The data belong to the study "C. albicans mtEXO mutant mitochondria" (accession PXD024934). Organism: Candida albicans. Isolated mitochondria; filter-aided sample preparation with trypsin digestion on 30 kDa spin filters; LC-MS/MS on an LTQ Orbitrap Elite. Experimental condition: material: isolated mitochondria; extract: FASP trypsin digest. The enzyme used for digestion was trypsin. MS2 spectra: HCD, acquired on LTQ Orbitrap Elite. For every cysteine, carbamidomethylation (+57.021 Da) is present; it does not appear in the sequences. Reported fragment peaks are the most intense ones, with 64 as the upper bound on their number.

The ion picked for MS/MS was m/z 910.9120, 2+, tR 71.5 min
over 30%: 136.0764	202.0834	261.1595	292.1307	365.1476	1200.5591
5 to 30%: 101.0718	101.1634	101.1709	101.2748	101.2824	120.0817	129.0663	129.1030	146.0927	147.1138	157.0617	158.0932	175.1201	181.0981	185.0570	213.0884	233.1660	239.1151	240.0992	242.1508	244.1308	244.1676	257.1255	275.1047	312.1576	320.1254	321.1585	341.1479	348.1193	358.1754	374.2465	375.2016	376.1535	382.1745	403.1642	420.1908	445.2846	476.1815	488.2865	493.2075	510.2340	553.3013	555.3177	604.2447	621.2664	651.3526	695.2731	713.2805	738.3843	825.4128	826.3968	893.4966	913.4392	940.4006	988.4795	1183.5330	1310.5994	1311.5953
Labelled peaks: 147.1138 -> y1 +K, 261.1595 -> y2 +N, 375.2016 -> y3 +N, 488.2865 -> y4 +L, 651.3526 -> y5 +Y, 738.3843 -> y6 +S, 825.4128 -> y7 +S, 988.4795 -> y8 +Y, 1200.5591 -> y10 +PD, 202.0834 -> b2 +SN, 365.1476 -> b3 +Y, 493.2075 -> b4 +Q, 621.2664 -> b5 +Q, 129.1030 -> y1-H2O, 244.1308 -> y2-NH3, 358.1754 -> y3-NH3, 1183.5330 -> y10-NH3, 1310.5994 -> y11-H2O, 1311.5953 -> y11-NH3, 185.0570 -> b2-NH3, 348.1193 -> b3-NH3, 476.1815 -> b4-NH3, 604.2447 -> b5-NH3, 213.0884 -> int(PD), 257.1255 -> int(QQ), 292.1307 -> int(YQ), 341.1479 -> int(QPD), 376.1535 -> int(PDY), 420.1908 -> int(YQQ), 713.2805 -> int(PDYSSY), 101.0718 -> imm. Q, 136.0764 -> imm. Y
Peptide: SNYQQPDYSSYLNNK
Confidence in the match: 99%
Modifications: none
Elemental formula: C79H113N21O29
Mass error: +4.5 ppm
Explained intensity: 68%
Cleavages seen: 12 of 14
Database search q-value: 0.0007
From protein: Cytochrome b-c1 complex subunit Rieske, mitochondrial (RIP1, A0A1D8PJX3)
Protein's organism: Candida albicans
Specificity: one end was not made by the enzyme